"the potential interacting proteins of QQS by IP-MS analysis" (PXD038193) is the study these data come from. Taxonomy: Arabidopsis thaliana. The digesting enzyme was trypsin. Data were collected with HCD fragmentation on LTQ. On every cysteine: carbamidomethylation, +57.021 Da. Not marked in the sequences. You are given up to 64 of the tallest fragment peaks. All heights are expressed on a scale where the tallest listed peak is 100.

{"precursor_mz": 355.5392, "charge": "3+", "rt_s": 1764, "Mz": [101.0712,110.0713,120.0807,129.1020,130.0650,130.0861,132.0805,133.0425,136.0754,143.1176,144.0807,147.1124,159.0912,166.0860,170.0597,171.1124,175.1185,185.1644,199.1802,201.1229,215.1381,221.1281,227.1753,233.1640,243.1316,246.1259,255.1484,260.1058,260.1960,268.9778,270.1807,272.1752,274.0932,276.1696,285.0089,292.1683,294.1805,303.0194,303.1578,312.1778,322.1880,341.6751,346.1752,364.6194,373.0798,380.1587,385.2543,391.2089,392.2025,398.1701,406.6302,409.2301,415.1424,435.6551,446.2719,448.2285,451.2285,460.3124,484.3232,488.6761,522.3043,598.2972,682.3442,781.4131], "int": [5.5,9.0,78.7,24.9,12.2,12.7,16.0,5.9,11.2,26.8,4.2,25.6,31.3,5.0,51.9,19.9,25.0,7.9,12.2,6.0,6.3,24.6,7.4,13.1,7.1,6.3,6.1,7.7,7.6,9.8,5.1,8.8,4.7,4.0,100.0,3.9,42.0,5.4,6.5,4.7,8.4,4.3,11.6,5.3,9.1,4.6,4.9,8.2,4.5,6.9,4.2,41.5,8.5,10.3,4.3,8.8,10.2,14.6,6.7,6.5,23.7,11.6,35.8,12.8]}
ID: IGLVCLPHR
Probability correct: 99%
Theoretical neutral mass: 1063.5961 Da
Error: -0.3 ppm
Backbone bonds with an ion: 6 of 8
Precursor neutral mass: 1063.596 Da
Residues the ladder does not order: I1-G2, C5-L6
Assigned peaks: {"175.1185": "y(1)+", "312.1778": "y(2)+", "409.2301": "y(3)+", "682.3442": "y(5)+", "341.6751": "y(5)++", "781.4131": "y(6)+", "391.2089": "y(6)++", "171.1124": "b(2)+", "392.2025": "y(3)-NH3+", "143.1176": "a(2)+", "270.1807": "GLV internal", "110.0713": "immonium H", "133.0425": "immonium C(cam)"}